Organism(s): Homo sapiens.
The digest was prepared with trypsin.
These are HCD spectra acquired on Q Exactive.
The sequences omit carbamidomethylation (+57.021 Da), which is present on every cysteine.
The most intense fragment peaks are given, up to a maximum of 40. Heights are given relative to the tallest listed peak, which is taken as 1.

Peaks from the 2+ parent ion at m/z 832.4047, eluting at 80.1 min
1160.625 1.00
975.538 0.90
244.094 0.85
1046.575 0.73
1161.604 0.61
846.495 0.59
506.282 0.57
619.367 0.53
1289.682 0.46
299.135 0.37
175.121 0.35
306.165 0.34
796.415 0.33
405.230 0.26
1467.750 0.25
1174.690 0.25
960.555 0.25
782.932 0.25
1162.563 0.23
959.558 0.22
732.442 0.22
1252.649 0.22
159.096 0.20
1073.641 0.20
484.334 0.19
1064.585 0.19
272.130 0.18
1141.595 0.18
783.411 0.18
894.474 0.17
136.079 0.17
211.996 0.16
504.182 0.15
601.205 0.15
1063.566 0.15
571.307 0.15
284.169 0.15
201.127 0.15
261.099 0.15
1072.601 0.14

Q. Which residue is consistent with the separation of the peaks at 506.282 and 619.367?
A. The spacing comes out at 113.085. That corresponds to leucine or isoleucine (L/I), residue mass 113.084.

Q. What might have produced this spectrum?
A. AGDMENAENILTVMR
P(correct): 99%

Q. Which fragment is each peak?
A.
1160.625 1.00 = y10+
975.538 0.90 = y8+
244.094 0.85 = b3+
1046.575 0.73 = y9+
1161.604 0.61 = unknown
846.495 0.59 = y7+
506.282 0.57 = y4+
619.367 0.53 = y5+
1289.682 0.46 = y11+
299.135 0.37 = unknown
175.121 0.35 = y1+
306.165 0.34 = y2+
796.415 0.33 = unknown
405.230 0.26 = y3+
1467.750 0.25 = unknown
1174.690 0.25 = unknown
960.555 0.25 = unknown
782.932 0.25 = unknown
1162.563 0.23 = unknown
959.558 0.22 = unknown
732.442 0.22 = y6+
1252.649 0.22 = unknown
159.096 0.20 = unknown
1073.641 0.20 = unknown
484.334 0.19 = unknown
1064.585 0.19 = unknown
272.130 0.18 = unknown
1141.595 0.18 = unknown
783.411 0.18 = unknown
894.474 0.17 = unknown
136.079 0.17 = unknown
211.996 0.16 = unknown
504.182 0.15 = b5+
601.205 0.15 = b6-NH3+
1063.566 0.15 = unknown
571.307 0.15 = unknown
284.169 0.15 = unknown
201.127 0.15 = internal TV
261.099 0.15 = unknown
1072.601 0.14 = unknown

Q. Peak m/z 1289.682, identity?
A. m/z 1289.682 is assigned as y11+, that is, the last 11 residues (ENAENILTVMR), charge 1+.

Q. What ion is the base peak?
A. The m/z 1160.625 peak is y10+, meaning the last 10 residues (NAENILTVMR), charge 1+.

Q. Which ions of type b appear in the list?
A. b3 and b5.